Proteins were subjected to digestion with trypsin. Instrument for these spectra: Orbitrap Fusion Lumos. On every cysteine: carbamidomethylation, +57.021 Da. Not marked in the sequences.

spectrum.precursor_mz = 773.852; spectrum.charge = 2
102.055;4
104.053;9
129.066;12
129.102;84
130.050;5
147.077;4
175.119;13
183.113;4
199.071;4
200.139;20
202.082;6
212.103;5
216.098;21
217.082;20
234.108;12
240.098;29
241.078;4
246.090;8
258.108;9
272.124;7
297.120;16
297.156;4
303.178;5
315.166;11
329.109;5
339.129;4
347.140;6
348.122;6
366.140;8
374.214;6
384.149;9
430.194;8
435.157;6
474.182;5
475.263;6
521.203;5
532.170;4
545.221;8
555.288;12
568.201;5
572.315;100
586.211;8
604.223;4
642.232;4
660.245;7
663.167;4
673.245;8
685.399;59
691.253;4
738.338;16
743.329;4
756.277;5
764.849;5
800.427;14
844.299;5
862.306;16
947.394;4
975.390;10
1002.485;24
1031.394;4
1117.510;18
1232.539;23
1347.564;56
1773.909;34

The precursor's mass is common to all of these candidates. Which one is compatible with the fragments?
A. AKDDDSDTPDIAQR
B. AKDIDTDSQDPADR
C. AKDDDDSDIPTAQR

Best fit: C

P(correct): 0.99
Peak identities: 175.119 y_1, 183.113 b_2-NH3, 200.139 b_2, 297.156 b_3-H2O, 303.178 y_2, 315.166 b_3, 374.214 y_3, 430.194 b_4, 474.182 internal KDDD, 475.263 y_4, 545.221 b_5, 555.288 y_5-NH3, 572.315 y_5, 642.232 b_6-H2O, 660.245 b_6, 685.399 y_6, 738.338 y_13^2+, 764.849 parent-H2O^2+, 800.427 y_7, 844.299 b_8-H2O, 862.306 b_8, 947.394 a_9, 975.390 b_9, 1002.485 y_9, 1117.510 y_10, 1232.539 y_11, 1347.564 y_12